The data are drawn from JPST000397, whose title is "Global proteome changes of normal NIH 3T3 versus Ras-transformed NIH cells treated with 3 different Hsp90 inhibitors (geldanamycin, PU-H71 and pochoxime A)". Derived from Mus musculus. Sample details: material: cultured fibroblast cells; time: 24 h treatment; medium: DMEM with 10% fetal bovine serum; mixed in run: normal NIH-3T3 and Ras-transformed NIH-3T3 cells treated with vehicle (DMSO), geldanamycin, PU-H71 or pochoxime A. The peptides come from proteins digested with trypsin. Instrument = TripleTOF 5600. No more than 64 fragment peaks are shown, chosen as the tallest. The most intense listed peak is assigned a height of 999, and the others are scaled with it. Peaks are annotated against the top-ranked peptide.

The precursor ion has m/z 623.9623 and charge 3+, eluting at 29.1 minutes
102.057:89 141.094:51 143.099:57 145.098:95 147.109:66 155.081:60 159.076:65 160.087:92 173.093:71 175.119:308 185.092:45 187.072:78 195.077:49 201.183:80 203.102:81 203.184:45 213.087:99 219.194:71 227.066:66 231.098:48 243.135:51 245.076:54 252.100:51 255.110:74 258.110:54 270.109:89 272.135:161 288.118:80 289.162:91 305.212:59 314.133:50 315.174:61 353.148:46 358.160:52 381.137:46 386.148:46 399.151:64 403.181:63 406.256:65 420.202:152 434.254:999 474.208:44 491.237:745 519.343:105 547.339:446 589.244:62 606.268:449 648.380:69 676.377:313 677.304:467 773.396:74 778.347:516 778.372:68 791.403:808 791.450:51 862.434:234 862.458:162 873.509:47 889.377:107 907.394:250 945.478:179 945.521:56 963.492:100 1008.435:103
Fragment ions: 145.098 -> internal AT-CO, 155.081 -> internal AT-H2O, 159.076 -> internal DA-CO, 173.093 -> internal AT, 175.119 -> y1, 187.072 -> internal DA, 203.102 -> internal TE-CO, 213.087 -> internal TE-H2O, 227.066 -> internal ED-H2O, 231.098 -> internal TE, 243.135 -> internal LE, 245.076 -> internal ED, 258.110 -> internal ADA, 270.109 -> internal DAT-H2O, 272.135 -> y2-NH3, 288.118 -> internal DAT, 289.162 -> y2, 305.212 -> whole tag, 358.160 -> internal LED, 403.181 -> y3-NH3, 406.256 -> a1, 420.202 -> y3, 434.254 -> b1, 474.208 -> y4-NH3, 491.237 -> y4, 519.343 -> a2, 547.339 -> b2, 589.244 -> y5-NH3, 606.268 -> y5, 648.380 -> a3, 676.377 -> b3, 677.304 -> y6, 773.396 -> b4-H2O, 778.347 -> y7, 791.403 -> b4, 889.377 -> y8-H2O, 907.394 -> y8, 945.478 -> b6-H2O, 963.492 -> b6, 1008.435 -> y9
Top hit: [+304.2054]-ELEDATETADAMNR (99%)
Calculated monoisotopic mass: 1868.8729 Da
Matched intensity: 82%
Bonds covered: 13 of 13
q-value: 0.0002
Protein's organism: Mus musculus
Residues the ladder does not order: none